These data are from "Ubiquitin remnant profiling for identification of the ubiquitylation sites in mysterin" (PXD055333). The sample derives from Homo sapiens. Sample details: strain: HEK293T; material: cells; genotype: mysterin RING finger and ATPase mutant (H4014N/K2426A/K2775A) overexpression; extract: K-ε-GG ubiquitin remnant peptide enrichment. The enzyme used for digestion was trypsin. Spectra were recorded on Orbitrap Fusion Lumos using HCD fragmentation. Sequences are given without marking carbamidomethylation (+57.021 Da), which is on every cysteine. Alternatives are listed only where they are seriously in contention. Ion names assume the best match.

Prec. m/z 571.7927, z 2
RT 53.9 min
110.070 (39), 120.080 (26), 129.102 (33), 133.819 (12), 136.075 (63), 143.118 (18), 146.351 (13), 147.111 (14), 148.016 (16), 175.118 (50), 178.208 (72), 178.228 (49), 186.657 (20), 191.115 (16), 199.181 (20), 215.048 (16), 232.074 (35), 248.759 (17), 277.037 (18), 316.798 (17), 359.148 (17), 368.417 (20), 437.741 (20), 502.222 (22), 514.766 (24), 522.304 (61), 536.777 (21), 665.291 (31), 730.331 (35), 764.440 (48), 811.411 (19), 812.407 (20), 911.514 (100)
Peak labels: 175.118 = y1 +R, 522.304 = y4 +SIF, 764.440 = y5 +K(+114.04), 911.514 = y6 +F, 232.074 = b2 +AC, 120.080 = imm F
ID: ACFK(+114.04)SIFR, firm, 99%
Modifications: a diglycine remnant of ubiquitin on K4
Molecular formula: C51H79N15O13S
Monoisotopic mass: 1141.5702 Da
Precursor mass error: +0.5 ppm
Explained intensity: 32%
Cleavages seen: 4 of 7
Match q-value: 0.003
Neutral mass: 1141.571 Da
Residues the ladder does not order: A1-C2, S5-F7